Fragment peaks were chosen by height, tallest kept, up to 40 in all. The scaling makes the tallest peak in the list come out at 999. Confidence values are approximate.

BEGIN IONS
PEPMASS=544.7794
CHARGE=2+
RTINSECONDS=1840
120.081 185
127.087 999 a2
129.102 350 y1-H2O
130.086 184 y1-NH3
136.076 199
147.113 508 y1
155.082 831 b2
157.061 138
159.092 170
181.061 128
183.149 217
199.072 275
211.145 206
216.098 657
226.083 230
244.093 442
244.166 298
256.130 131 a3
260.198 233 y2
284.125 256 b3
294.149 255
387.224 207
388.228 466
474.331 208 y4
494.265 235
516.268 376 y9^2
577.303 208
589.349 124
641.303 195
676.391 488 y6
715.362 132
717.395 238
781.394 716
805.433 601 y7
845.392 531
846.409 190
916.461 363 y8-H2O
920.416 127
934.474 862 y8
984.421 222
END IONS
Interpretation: GPEESDTIIK (confident, 99%)
Modifications: none | Elemental formula: C46H77N11O19 | Calculated mass: 1087.5397 Da | Precursor mass error: +4.2 ppm | Matched intensity: 48% | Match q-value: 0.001 | Precursor neutral mass: 1087.544 Da

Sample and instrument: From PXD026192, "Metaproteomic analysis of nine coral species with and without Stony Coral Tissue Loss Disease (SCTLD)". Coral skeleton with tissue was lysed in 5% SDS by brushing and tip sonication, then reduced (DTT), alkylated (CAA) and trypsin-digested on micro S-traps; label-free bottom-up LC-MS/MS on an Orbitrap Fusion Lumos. Sample conditions: organism: Diploria labyrinthiformis; material: coral nubbin (tissue with skeleton). Proteolysis was carried out with trypsin. These spectra were measured on Orbitrap Fusion Lumos.